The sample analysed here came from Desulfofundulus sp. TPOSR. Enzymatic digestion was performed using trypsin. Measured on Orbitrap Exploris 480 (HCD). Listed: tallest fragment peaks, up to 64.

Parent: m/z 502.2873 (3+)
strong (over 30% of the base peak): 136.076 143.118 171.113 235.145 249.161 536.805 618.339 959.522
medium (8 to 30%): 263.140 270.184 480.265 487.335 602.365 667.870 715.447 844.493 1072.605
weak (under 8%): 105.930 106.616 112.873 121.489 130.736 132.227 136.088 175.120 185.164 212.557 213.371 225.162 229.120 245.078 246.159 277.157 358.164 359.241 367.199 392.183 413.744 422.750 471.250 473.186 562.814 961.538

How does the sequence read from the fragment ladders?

For the precursor at m/z 502.2873 in charge state 3+, the neutral mass is 1503.840 Da.

y series, reading in from the C-terminus, initial value water plus a proton (19.018):
y1 175.120: +156.102 = R
y2 246.159: +71.039 = A
y3 359.241: +113.082 = L/I
y4 487.335: +128.094 = K
y5 602.365: +115.030 = D
y6 715.447: +113.082 = L/I
y7 844.493: +129.046 = E
y8 959.522: +115.029 = D
y9 1072.605: +113.083 = L/I
The gap from the last y ion to the whole peptide (MH+) is 432.24, which corresponds to a stretch that the mass alone does not identify

We read the b series from the N-terminus, starting from a proton (1.007):
b2 171.113: +170.106 = perhaps A + V, or G + L/I (order unknown)
b3 270.184: +99.071 = V

Between the cleavages of b 270.184 and y 1072.605, by the precursor mass: 163.07 = Y

From these steps alone: <170.106>VYLDELDKLAR. I and L are not distinguished.

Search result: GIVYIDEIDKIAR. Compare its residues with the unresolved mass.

GI weighs 170.106, for the gap of 170.106.
Its calculated mass is 1503.830 Da, and the precursor gives 1503.840.

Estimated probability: 99%
Interpreted peaks:
ion	m/z
immonium Y	136.076
a2	143.118
b2	171.113
y1	175.120
int. ID	229.120
int. VY-CO	235.145
int. DE	245.078
y2	246.159
int. YI-CO	249.161
int. VY	263.140
b3	270.184
int. YI	277.157
int. IDE	358.164
y3	359.241
int. YID	392.183
y7-H2O 2+	413.744
y7 2+	422.750
int. IDEI	471.250
int. DEID	473.186
y8 2+	480.265
y4	487.335
y9 2+	536.805
y5	602.365
y10 2+	618.339
y11 2+	667.870
y6	715.447
y7	844.493
y8	959.522
y9	1072.605